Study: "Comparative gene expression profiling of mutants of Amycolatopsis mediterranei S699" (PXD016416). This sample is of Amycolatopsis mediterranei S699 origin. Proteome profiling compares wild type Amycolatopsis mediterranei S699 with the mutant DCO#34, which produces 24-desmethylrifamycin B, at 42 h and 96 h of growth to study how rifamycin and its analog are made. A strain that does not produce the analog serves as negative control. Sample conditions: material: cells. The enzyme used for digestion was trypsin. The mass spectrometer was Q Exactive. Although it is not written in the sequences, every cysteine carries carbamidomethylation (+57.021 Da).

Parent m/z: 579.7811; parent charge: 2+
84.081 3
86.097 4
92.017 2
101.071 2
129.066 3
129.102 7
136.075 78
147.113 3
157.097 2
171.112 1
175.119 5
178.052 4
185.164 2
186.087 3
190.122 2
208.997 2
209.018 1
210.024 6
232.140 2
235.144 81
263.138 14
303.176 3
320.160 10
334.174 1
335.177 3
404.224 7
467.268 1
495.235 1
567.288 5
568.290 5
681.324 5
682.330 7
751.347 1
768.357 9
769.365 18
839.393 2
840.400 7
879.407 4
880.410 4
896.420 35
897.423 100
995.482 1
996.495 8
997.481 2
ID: YVGASNYTAGR - 99%
PTMs: none; Theoretical neutral mass: 1157.5465 Da; Share of listed intensity explained: 58%; Backbone bonds with an ion: 10 of 10; Protein: Aldo/keto reductase (RAM_46730, A0A9R0P7Y6); Protein's organism: Amycolatopsis mediterranei; Measured neutral mass: 1157.548 Da
Fragment ions: 101.071 internal GA-CO; 129.066 internal GA; 129.102 internal VG-CO; 136.075 imm(Y); 157.097 internal VG; 175.119 y1; 232.140 y2; 235.144 a2; 263.138 b2; 303.176 y3; 320.160 b3; 404.224 y4; 567.288 y5; 681.324 y6; 768.357 y7; 839.393 y8; 896.420 y9; 995.482 y10